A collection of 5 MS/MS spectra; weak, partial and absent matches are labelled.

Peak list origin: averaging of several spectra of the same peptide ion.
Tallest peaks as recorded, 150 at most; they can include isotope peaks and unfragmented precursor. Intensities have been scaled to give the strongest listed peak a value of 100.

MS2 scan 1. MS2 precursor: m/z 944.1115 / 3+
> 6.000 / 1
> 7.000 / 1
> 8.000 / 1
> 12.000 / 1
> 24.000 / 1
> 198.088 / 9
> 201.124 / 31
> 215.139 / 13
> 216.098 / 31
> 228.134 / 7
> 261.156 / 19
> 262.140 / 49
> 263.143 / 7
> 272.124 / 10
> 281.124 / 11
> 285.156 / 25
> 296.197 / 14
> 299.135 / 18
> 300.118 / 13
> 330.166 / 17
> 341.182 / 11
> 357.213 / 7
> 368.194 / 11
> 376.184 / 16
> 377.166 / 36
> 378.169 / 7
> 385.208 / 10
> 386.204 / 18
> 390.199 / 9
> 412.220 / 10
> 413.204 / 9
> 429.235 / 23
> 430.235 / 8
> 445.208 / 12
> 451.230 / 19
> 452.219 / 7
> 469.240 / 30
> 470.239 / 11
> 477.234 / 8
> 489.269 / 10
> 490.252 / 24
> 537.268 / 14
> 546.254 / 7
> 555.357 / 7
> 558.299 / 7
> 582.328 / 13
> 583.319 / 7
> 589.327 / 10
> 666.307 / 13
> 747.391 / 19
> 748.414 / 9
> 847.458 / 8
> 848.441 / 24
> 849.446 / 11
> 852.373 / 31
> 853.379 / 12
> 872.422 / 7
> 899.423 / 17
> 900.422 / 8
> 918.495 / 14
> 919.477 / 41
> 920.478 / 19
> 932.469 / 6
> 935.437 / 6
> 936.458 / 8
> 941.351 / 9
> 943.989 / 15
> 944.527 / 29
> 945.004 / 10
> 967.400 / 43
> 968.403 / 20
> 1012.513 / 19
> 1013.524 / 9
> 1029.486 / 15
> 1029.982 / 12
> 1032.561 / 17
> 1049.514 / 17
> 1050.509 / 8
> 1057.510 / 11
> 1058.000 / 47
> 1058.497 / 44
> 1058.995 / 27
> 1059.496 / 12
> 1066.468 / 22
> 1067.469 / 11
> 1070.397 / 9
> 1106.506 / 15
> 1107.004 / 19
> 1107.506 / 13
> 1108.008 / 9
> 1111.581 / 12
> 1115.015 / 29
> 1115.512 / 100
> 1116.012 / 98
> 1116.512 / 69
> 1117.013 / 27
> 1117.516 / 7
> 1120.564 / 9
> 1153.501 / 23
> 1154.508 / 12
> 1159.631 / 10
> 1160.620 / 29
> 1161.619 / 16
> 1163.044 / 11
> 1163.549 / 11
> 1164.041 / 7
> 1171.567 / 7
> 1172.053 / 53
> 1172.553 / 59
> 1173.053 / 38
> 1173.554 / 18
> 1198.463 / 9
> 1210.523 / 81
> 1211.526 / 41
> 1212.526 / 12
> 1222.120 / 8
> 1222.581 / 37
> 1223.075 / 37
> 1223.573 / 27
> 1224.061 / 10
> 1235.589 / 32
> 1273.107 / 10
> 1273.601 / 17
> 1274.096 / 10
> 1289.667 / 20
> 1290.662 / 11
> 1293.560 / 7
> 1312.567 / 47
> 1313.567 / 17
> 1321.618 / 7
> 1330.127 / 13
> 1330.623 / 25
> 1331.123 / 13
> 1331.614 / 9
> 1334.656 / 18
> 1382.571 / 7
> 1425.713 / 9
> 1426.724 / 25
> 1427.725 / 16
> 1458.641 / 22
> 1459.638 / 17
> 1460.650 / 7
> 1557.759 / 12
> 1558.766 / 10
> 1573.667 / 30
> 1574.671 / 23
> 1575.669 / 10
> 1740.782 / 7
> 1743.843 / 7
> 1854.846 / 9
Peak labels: 262.140 = y2, 377.166 = y3, 490.252 = y4, 589.327 = y5, 747.391 = y7, 848.441 = y8, 919.477 = y9, 1032.561 = y10, 1160.620 = y12, 1289.667 = y13, 1426.724 = y14, 1557.759 = y15, 1743.843 = y16, 872.422 = y16++, 936.458 = y17++, 1029.486 = y19++, 1058.000 = y20++, 1115.512 = y21++, 1172.053 = y22++, 1222.581 = y23++, 1273.107 = y24++, 1330.623 = y25++, 451.230 = y9-H2O++, 1106.506 = y21-H2O++, 1163.044 = y22-H2O++, 1321.618 = y25-H2O++, 583.319 = b6-H2O, 330.166 = TLN[Deamidated] internal, 357.213 = AIAT internal, 429.235 = TVIN[Deamidated] internal, 263.143 = y2 isotope, 378.169 = y3 isotope, 430.235 = TVIN[Deamidated] internal isotope, 849.446 = y8 isotope, 920.478 = y9 isotope, 1029.982 = y19++ isotope, 1058.497 = y20++ isotope, 1058.995 = y20++ 2nd isotope, 1059.496 = y20++ 3rd isotope, 1107.004 = y21-H2O++ isotope, 1107.506 = y21-H2O++ 2nd isotope, 1108.008 = y21-H2O++ 3rd isotope, 1116.012 = y21++ isotope, 1116.512 = y21++ 2nd isotope, 1117.013 = y21++ 3rd isotope, 1161.619 = y12 isotope, 1163.549 = y22-H2O++ isotope, 1164.041 = y22-H2O++ 2nd isotope, 1172.553 = y22++ isotope, 1173.053 = y22++ 2nd isotope, 1173.554 = y22++ 3rd isotope, 1223.075 = y23++ isotope, 1223.573 = y23++ 2nd isotope, 1224.061 = y23++ 3rd isotope, 1273.601 = y24++ isotope, 1274.096 = y24++ 2nd isotope, 1290.662 = y13 isotope, 1331.123 = y25++ isotope, 1331.614 = y25++ 2nd isotope, 1427.725 = y14 isotope, 1558.766 = y15 isotope
Top candidate: AVN[Deamidated]TTLN[Deamidated]GGEQWMHEGAIATGTVIN[Deamidated]DK
Est. probability: 99%
PTMs: deamidation on N3, deamidation on N7 and deamidation on N25
Elemental formula: C120H188N32O45S
Monoisotopic mass: 2829.3127 Da

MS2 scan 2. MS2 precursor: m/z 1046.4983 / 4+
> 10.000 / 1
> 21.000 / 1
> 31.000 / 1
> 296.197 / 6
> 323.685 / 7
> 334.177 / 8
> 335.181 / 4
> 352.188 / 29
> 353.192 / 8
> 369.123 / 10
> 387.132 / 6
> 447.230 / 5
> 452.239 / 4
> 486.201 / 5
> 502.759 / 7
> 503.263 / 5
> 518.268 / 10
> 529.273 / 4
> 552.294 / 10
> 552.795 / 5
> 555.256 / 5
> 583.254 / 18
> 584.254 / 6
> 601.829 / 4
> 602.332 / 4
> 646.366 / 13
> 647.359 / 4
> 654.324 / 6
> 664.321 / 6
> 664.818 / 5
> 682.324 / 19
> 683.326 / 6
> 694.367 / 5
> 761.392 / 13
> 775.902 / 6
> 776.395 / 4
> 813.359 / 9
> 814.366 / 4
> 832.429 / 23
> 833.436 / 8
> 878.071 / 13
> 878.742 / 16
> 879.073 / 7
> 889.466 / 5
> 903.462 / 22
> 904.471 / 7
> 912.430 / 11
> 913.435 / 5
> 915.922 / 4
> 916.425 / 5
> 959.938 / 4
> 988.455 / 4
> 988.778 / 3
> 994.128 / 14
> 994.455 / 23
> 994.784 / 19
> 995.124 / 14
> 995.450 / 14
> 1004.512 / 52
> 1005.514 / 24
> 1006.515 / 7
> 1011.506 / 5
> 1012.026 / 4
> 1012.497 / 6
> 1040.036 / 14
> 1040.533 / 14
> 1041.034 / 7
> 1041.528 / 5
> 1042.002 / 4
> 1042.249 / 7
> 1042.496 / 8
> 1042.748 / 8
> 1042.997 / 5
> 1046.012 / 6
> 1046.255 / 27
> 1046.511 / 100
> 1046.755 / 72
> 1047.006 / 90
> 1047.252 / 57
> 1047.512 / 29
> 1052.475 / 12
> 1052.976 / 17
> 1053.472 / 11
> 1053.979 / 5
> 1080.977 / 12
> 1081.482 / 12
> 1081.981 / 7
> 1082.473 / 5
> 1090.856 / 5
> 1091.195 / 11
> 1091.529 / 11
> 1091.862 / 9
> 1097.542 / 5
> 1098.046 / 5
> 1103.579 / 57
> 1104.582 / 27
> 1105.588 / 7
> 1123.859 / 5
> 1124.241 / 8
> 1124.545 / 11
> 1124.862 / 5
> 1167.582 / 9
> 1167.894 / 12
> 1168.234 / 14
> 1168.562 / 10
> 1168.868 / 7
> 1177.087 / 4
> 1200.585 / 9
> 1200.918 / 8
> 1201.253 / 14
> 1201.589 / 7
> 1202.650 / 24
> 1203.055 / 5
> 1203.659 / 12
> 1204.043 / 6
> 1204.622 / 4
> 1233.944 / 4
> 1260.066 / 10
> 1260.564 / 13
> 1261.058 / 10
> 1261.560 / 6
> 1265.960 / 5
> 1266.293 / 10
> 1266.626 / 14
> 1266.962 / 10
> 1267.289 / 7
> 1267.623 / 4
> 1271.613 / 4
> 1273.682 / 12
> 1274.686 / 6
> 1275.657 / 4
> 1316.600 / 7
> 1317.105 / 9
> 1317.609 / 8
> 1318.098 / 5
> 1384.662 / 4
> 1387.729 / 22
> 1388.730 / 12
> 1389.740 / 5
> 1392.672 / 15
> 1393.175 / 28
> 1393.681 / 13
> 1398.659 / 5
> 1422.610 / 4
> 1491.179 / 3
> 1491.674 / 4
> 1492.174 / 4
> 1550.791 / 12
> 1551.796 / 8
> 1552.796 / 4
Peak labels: 447.230 = y4, 518.268 = y5, 646.366 = y6, 323.685 = y6++, 761.392 = y7, 832.429 = y8, 903.462 = y9, 452.239 = y9++, 1004.512 = y10, 502.759 = y10++, 1103.579 = y11, 552.294 = y11++, 1202.650 = y12, 601.829 = y12++, 1273.682 = y13, 1387.729 = y14, 694.367 = y14++, 1550.791 = y15, 775.902 = y15++, 1012.026 = y19++, 1177.087 = y23++, 1167.894 = y34+++, 1233.944 = y36+++, 387.132 = b3, 583.254 = b5, 682.324 = b6, 813.359 = b7, 912.430 = b8, 664.321 = b12++, 915.922 = b17++, 1052.475 = b20++, 1080.977 = b21++, 1203.055 = b23++, 1491.179 = b28++, 1124.545 = y22-H2O++, 369.123 = b3-H2O, 555.256 = a5, 654.324 = a6, 1042.002 = prec-H2O++++, 1042.249 = prec-NH3++++, 1046.511 = prec++++, 296.197 = PVV internal, 503.263 = y10++ isotope, 552.795 = y11++ isotope, 584.254 = b5 isotope, 602.332 = y12++ isotope, 647.359 = y6 isotope, 664.818 = b12++ isotope, 683.326 = b6 isotope, 776.395 = y15++ isotope, 814.366 = b7 isotope, 833.436 = y8 isotope, 904.471 = y9 isotope, 913.435 = b8 isotope, 916.425 = b17++ isotope, 1005.514 = y10 isotope, 1006.515 = y10 2nd isotope, 1042.496 = prec-NH3++++ isotope, 1042.748 = prec-NH3++++ 2nd isotope, 1042.997 = prec-NH3++++ 3rd isotope, 1046.755 = prec++++ isotope, 1047.006 = prec++++ 2nd isotope, 1047.252 = prec++++ 3rd isotope, 1052.976 = b20++ isotope, 1053.472 = b20++ 2nd isotope, 1053.979 = b20++ 3rd isotope, 1081.482 = b21++ isotope, 1081.981 = b21++ 2nd isotope, 1082.473 = b21++ 3rd isotope, 1104.582 = y11 isotope, 1105.588 = y11 2nd isotope, 1168.234 = y34+++ isotope, 1168.562 = y34+++ 2nd isotope, 1203.659 = y12 isotope, 1274.686 = y13 isotope, 1388.730 = y14 isotope, 1389.740 = y14 2nd isotope, 1491.674 = b28++ isotope, 1492.174 = b28++ 2nd isotope, 1551.796 = y15 isotope, 1552.796 = y15 2nd isotope
Top candidate: C[Pyro-carbamidomethyl]DKPVVMVGAMRPSTSMSADGPFN[Deamidated]LYNAVVTAADKASANR
Est. probability: 98%
PTMs: cyclised carbamidomethylation on C1 and deamidation on N24
Monoisotopic mass: 4181.9643 Da

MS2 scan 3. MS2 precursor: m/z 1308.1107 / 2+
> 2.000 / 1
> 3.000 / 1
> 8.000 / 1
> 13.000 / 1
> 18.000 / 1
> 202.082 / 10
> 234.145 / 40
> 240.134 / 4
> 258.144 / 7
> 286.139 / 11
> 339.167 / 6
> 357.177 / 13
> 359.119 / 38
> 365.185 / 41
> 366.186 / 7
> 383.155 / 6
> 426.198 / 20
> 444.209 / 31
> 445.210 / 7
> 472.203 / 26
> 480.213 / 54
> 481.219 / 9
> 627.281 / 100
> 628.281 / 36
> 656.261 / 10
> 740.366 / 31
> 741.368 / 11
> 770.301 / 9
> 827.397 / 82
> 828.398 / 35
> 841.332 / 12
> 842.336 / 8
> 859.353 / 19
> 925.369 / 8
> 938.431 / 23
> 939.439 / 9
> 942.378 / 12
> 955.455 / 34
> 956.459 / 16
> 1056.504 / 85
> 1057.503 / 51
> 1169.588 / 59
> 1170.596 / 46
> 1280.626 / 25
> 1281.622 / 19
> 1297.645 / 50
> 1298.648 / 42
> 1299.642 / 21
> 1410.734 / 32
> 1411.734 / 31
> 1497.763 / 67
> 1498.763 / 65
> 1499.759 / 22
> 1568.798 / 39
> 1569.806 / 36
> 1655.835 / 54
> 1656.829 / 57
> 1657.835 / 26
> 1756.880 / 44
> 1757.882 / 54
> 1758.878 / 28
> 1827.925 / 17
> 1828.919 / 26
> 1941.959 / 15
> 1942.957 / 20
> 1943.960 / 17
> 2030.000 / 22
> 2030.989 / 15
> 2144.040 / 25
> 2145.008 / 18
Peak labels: 234.145 = y2, 365.185 = y3, 480.213 = y4, 627.281 = y5, 740.366 = y6, 827.397 = y7, 955.455 = y8, 1056.504 = y9, 1169.588 = y10, 1297.645 = y11, 1410.734 = y12, 1497.763 = y13, 1568.798 = y14, 1655.835 = y15, 1756.880 = y16, 1827.925 = y17, 1942.957 = y18, 359.119 = b4, 472.203 = b5, 938.431 = y8-NH3, 1280.626 = y11-NH3, 770.301 = b8-H2O, 841.332 = b9-H2O, 942.378 = b10-H2O, 444.209 = a5, 202.082 = NS internal, 286.139 = N[Deamidated]GI internal, 357.177 = AN[Deamidated]GI internal, 366.186 = y3 isotope, 445.210 = a5 isotope, 481.219 = y4 isotope, 628.281 = y5 isotope, 741.368 = y6 isotope, 828.398 = y7 isotope, 842.336 = b9-H2O isotope, 939.439 = y8-NH3 isotope, 956.459 = y8 isotope, 1057.503 = y9 isotope, 1170.596 = y10 isotope, 1281.622 = y11-NH3 isotope, 1298.648 = y11 isotope, 1299.642 = y11 2nd isotope, 1411.734 = y12 isotope, 1498.763 = y13 isotope, 1499.759 = y13 2nd isotope, 1569.806 = y14 isotope, 1656.829 = y15 isotope, 1657.835 = y15 2nd isotope, 1757.882 = y16 isotope, 1758.878 = y16 2nd isotope, 1828.919 = y17 isotope, 1943.960 = y18 isotope
Top candidate: DAN[Deamidated]GINSN[Deamidated]ATSASLQLTQSIFDMSK
Est. probability: 70%
Other possibilities: DAN[Deamidated]GIN[Deamidated]SNATSASLQLTQSIFDMSK, probability 30%
The site of the modification is ambiguous.

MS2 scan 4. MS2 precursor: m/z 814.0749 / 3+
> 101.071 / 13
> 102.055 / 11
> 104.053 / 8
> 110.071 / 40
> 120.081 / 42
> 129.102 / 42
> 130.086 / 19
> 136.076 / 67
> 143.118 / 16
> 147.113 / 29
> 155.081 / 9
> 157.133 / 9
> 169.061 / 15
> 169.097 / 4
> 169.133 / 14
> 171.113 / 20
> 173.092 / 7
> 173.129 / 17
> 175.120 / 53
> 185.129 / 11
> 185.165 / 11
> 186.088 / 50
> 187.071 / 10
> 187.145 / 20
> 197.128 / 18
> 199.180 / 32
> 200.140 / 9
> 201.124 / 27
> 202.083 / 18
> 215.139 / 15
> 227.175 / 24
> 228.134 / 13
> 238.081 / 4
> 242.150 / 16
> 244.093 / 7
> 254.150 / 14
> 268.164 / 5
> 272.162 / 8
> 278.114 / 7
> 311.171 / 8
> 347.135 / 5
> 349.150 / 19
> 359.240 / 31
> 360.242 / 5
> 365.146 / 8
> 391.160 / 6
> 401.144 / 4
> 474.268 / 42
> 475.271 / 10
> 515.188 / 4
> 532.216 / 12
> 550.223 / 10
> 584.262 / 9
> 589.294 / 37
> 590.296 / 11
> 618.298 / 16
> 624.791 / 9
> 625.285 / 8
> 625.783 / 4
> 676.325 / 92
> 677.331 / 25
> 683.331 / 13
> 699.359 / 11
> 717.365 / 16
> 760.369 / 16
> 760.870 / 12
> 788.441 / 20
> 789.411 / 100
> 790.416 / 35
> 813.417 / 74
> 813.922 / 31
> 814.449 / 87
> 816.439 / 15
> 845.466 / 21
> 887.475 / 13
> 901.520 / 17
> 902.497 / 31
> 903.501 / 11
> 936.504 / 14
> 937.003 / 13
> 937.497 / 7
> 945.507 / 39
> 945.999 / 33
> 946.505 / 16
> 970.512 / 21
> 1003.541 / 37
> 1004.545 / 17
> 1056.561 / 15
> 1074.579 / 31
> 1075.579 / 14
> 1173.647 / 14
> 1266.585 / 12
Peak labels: 175.120 = y1, 359.240 = y3, 474.268 = y4, 589.294 = y5, 676.325 = y6, 789.411 = y7, 902.497 = y8, 1003.541 = y9, 1074.579 = y10, 1173.647 = y11, 945.507 = y19++, 186.088 = b2, 349.150 = b3, 1056.561 = y10-H2O, 936.504 = y19-H2O++, 169.061 = b2-NH3, 143.118 = VA-CO internal, 155.081 = AT-H2O internal, 157.133 = AL-CO internal, 169.097 = PA internal, 171.113 = VA internal, 173.092 = AT internal, 173.129 = LS-CO internal, 185.129 = AL internal, 187.071 = DA internal, 187.145 = TI-CO internal, 197.128 = TI-H2O internal, 199.180 = IL-CO internal, 201.124 = LS internal, 215.139 = TI internal, 227.175 = IL internal, 254.150 = VAT-H2O internal, 272.162 = VAT internal, 278.114 = NY internal, 347.135 = NYS-H2O internal, 365.146 = NYS internal, 110.071 = H immonium, 136.076 = Y immonium, 360.242 = y3 isotope, 475.271 = y4 isotope, 590.296 = y5 isotope, 677.331 = y6 isotope, 790.416 = y7 isotope, 903.501 = y8 isotope, 937.003 = y19-H2O++ isotope, 937.497 = y19-H2O++ 2nd isotope, 945.999 = y19++ isotope, 946.505 = y19++ 2nd isotope, 1004.545 = y9 isotope, 1075.579 = y10 isotope
Top candidate: ANYSN[Deamidated]PPAHGASVVATILSN[Deamidated]DALR
Est. probability: 98%
PTMs: deamidation on N5 and deamidation on N20
Elemental formula: C105H166N30O37
Monoisotopic mass: 2439.2030 Da

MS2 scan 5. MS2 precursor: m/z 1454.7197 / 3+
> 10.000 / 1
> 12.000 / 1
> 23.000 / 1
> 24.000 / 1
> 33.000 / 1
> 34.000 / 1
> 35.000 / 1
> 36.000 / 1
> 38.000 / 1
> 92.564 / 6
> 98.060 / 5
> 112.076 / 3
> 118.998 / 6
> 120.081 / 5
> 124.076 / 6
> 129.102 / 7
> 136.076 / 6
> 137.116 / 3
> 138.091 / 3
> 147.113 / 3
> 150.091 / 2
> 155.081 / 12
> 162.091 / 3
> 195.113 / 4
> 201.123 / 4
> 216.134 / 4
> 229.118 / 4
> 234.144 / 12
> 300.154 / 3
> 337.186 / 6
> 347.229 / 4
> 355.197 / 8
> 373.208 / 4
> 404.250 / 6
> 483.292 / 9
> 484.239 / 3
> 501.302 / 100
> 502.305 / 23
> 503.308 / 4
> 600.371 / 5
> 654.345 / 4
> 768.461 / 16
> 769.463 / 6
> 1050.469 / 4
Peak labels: 147.113 = y1, 234.144 = y2, 347.229 = y3, 404.250 = y4, 501.302 = y5, 600.371 = y6, 768.461 = y8, 229.118 = b2, 300.154 = b3, 1050.469 = b10, 129.102 = y1-H2O, 216.134 = y2-H2O, 483.292 = y5-H2O, 484.239 = b5-H2O, 201.123 = a2, 155.081 = PG internal, 355.197 = PGLS internal, 654.345 = PTLENV internal, 120.081 = F immonium, 136.076 = Y immonium, 502.305 = y5 isotope, 503.308 = y5 2nd isotope, 769.463 = y8 isotope
Top candidate: DLATTFESQGLAPTLENVCSVLAVAQQESNYQADPAVPGLSK
Est. probability: 60%
Other possibilities: something unlisted, probability 40%

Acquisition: The sample material stems from Escherichia coli. The fragments were produced by HCD.